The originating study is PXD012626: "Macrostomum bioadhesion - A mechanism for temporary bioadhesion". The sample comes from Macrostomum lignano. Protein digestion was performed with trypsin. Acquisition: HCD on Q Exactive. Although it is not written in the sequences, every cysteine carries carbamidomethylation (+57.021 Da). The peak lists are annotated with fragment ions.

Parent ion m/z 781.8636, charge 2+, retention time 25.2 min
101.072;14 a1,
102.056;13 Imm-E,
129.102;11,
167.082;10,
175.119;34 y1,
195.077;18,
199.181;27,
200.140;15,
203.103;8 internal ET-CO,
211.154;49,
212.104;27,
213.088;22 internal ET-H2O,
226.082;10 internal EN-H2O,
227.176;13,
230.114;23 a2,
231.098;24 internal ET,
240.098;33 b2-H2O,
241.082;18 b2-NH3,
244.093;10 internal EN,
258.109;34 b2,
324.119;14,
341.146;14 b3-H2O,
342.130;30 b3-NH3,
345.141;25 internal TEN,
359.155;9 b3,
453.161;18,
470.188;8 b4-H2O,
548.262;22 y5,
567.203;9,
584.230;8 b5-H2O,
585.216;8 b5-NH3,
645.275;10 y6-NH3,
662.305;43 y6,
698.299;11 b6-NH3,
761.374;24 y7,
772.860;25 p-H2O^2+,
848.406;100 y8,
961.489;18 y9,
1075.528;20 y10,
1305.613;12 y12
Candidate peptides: {"QETENISVNGGCVR": "99%"}
Formula: C61H103N21O25S; Theoretical neutral mass: 1561.7155 Da; Precursor error: -1.8 ppm; Bond coverage: 9 of 13; Protein's organism: Macrostomum lignano; Measured neutral mass: 1561.713 Da